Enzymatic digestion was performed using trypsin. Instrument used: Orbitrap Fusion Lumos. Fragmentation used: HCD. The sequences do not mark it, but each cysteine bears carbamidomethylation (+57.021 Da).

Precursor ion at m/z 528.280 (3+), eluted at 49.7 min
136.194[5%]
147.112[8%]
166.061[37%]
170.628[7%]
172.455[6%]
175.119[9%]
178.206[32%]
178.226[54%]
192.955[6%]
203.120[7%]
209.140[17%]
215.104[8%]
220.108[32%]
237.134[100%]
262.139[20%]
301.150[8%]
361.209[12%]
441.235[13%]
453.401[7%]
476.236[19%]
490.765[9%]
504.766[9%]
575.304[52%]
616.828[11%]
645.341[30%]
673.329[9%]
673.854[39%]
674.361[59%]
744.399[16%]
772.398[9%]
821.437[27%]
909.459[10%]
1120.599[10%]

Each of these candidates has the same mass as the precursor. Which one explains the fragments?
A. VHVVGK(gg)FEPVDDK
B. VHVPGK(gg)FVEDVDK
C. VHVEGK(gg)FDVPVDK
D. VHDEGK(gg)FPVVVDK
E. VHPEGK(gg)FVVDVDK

Option E. b and y ions with a match: 5 for A, 6 for B, 5 for C, 5 for D and 12 for E.

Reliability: confident
Peaks accounted for:
ion	m/z
y1	147.11
y2	262.14
y3	361.21
y4	476.24
y5	575.30
y6	674.36
y7	821.44
y9	1120.60
y11++	673.85
b2	237.13
b7	909.46
b8++	504.77
a2	209.14
internal-VD	215.10
internal-PEGK(gg)F	673.33
internal-PEGK(gg)FV	772.40